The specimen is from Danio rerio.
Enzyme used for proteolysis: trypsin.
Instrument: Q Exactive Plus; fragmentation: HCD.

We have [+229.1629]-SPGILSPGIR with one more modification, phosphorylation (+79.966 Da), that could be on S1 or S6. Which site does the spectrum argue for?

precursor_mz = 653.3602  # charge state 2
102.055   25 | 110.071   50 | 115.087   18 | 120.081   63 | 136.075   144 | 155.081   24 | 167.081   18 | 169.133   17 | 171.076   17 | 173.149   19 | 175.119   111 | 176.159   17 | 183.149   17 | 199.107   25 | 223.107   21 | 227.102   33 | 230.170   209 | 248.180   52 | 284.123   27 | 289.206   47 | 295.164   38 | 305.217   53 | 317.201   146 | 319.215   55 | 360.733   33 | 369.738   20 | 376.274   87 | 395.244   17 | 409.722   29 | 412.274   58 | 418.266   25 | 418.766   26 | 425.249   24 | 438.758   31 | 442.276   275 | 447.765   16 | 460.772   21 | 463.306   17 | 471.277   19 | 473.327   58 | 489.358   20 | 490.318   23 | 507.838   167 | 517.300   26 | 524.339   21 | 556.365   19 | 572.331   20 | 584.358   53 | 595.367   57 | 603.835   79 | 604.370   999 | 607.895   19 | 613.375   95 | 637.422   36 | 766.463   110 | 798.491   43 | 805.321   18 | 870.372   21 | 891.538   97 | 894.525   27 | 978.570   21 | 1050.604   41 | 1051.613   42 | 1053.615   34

S6 is the site: [+229.1629]-SPGILS[+79.9663]PGIR. b1 at 317.201, b3 at 471.277 and b4 at 584.358 will fit S6 but will not fit S1.

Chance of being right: 99%
Explained peaks: p-H3PO4^2 at 604.370; y4 at 442.276; whole tag at 230.170; b1 at 317.201; y1 at 175.119; b6-H3PO4 at 766.463; y9-H3PO4 at 891.538; b4 at 584.358; a1 at 289.206; int(PG) at 155.081; y4-NH3 at 425.249; a4 at 556.365; b3 at 471.277